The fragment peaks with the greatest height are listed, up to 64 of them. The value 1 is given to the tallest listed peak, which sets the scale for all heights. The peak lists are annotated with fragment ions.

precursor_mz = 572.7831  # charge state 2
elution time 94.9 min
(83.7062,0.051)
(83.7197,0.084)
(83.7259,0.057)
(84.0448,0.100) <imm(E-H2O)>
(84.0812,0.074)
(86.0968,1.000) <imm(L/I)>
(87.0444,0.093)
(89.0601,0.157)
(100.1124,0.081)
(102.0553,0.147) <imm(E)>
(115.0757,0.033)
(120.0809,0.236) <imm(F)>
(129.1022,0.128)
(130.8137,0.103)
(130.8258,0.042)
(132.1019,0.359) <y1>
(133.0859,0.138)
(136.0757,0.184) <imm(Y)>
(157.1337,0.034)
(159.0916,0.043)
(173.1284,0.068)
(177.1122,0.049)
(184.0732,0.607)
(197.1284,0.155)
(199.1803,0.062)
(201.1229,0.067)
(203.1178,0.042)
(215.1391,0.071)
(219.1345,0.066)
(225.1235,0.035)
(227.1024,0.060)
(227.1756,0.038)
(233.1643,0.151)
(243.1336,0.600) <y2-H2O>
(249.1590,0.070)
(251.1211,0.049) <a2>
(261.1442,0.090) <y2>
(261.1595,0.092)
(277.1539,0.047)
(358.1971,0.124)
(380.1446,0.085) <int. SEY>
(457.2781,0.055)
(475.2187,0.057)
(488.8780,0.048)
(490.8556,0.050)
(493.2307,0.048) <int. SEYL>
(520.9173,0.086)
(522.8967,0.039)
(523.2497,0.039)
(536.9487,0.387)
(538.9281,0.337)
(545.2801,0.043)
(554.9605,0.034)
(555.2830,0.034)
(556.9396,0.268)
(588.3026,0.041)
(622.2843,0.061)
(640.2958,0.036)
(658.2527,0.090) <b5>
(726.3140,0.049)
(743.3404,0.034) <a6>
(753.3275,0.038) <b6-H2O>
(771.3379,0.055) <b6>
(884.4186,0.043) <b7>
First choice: FMSEYLIEL
Reliability: 99%
Other possibilities: none close
Mods: none
Calculated monoisotopic mass: 1143.5522 Da
Precursor mass error: -0.5 ppm
Share of listed intensity explained: 41%
Cleavages seen: 4 of 8
Neutral mass: 1143.552 Da

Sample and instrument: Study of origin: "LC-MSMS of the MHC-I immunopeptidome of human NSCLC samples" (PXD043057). The material is from Homo sapiens. Sample details: material: lung tumor tissue; clinical group: non-small cell lung carcinoma; extract: MHC class I immunoprecipitation (W6/32), eluted peptides. The peptides were not produced by a protease digestion step. Instrument = orbitrap.